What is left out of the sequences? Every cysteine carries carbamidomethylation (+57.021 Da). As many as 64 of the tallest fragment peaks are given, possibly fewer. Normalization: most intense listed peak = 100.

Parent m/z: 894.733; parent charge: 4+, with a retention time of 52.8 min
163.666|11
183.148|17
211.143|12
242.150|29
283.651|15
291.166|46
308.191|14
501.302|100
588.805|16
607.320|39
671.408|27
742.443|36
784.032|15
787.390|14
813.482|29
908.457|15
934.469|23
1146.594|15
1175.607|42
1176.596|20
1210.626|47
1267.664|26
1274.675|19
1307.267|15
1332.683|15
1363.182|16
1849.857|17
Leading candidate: IQVEHPITEQVIDYDLIREQIMVAAGIPISGK
Assignment confidence: strong
Next best: none found
Mods: none
Explained intensity: 69%
Cleavages seen: 12 of 31
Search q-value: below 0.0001
From protein: Biotin carboxylase (Fjoh_0644, A5FM87)
Protein positions: 293-324
Precursor neutral mass: 3574.903 Da
Ions assigned:
ion	m/z
y5	501.302
b20++	1210.626
y3	291.166
b10	1175.607
b5	607.320
y8	742.443
b2	242.150
y9	813.482
y7	671.408
b11	1274.675
internal PI-CO	183.148
b19++	1146.594
b22++	1332.683
internal PI	211.143

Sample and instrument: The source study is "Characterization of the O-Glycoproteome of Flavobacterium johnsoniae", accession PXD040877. The sample originates from Flavobacterium johnsoniae UW101. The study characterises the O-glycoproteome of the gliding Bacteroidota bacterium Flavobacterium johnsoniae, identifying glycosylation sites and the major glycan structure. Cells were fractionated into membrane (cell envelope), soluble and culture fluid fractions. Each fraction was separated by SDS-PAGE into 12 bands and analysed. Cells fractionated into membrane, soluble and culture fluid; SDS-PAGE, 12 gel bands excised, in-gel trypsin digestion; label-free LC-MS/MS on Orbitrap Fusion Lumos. Protease used: trypsin. These spectra were measured on Orbitrap Fusion Lumos.